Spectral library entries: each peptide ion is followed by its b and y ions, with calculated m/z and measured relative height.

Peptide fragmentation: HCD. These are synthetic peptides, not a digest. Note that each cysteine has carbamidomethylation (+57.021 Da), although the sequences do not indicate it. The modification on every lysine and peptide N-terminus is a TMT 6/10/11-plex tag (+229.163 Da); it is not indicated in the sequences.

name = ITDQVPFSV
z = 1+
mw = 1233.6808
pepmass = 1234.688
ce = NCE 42
peak 205.118 2 = y_2
peak 343.254 26 = b_1
peak 444.302 9 = b_2
peak 559.329 100 = b_3
peak 687.387 23 = b_4
peak 786.456 1 = b_5

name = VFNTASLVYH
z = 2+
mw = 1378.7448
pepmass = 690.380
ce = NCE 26
peak 156.077 100 = y_1
peak 319.140 80 = y_2
peak 329.239 5 = b_1
peak 418.208 11 = y_3
peak 476.307 2 = b_2
peak 590.350 2 = b_3
peak 618.325 3 = y_5
peak 691.398 12 = b_4
peak 762.435 7 = b_5
peak 849.467 16 = b_6
peak 962.551 29 = b_7
peak 1051.521 1 = y_9
peak 1061.619 63 = b_8
peak 1224.683 46 = b_9

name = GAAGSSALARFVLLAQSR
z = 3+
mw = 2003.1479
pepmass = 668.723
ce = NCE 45
peak 120.081 82 = F immonium
peak 175.119 100 = y_1
peak 262.151 18 = y_2
peak 287.192 23 = b_1
peak 358.229 26 = b_2
peak 390.210 10 = y_3
peak 429.266 27 = b_3
peak 461.247 23 = y_4
peak 486.287 20 = b_4
peak 536.309 28 = b_10²⁺
peak 545.330 16 = y_9²⁺
peak 573.319 33 = b_5
peak 574.331 36 = y_5
peak 609.843 22 = b_11²⁺
peak 659.377 42 = b_12²⁺
peak 660.351 67 = b_6
peak 672.909 4 = y_12²⁺
peak 687.415 41 = y_6
peak 715.919 53 = b_13²⁺
peak 716.425 26 = y_13²⁺
peak 731.389 91 = b_7
peak 772.462 20 = b_14²⁺
peak 786.483 26 = y_7
peak 788.452 4 = y_15²⁺
peak 807.980 9 = b_15²⁺
peak 844.473 26 = b_8
peak 915.510 20 = b_9
peak 933.552 48 = y_8
peak 1317.748 3 = b_12
peak 1430.832 4 = b_13
peak 1431.843 5 = y_13

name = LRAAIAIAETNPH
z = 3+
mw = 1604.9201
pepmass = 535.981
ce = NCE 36
peak 156.077 59 = y_1
peak 250.181 3 = b_2²⁺
peak 253.130 72 = y_2
peak 285.700 1 = b_3²⁺
peak 321.218 4 = b_4²⁺
peak 343.254 2 = b_1
peak 367.172 2 = y_3
peak 377.760 7 = b_5²⁺
peak 413.279 29 = b_6²⁺
peak 468.220 3 = y_4
peak 469.821 45 = b_7²⁺
peak 499.355 1 = b_2
peak 505.340 67 = b_8²⁺
peak 569.861 100 = b_9²⁺
peak 597.263 3 = y_5
peak 620.385 54 = b_10²⁺
peak 668.300 7 = y_6
peak 677.406 61 = b_11²⁺
peak 754.514 4 = b_5
peak 825.551 14 = b_6
peak 852.421 2 = y_8
peak 938.635 11 = b_7
peak 1009.672 7 = b_8
peak 1138.715 7 = b_9
peak 1239.762 2 = b_10

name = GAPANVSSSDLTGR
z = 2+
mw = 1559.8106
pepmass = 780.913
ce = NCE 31
peak 175.119 13 = y_1
peak 232.140 2 = y_2
peak 287.192 18 = b_1
peak 333.188 2 = y_3
peak 358.229 81 = b_2
peak 446.272 78 = y_4
peak 526.319 10 = b_4
peak 561.299 3 = y_5
peak 602.302 6 = y_12²⁺
peak 637.820 3 = y_13²⁺
peak 640.362 20 = b_5
peak 735.363 6 = y_7
peak 739.430 25 = b_6
peak 822.395 14 = y_8
peak 826.462 8 = b_7
peak 913.494 3 = b_8
peak 921.464 9 = y_9
peak 1000.526 2 = b_9
peak 1035.506 11 = y_10
peak 1106.544 7 = y_11
peak 1115.553 68 = b_10
peak 1203.596 100 = y_12
peak 1228.637 9 = b_11
peak 1274.634 10 = y_13
peak 1329.685 5 = b_12
peak 1386.706 11 = b_13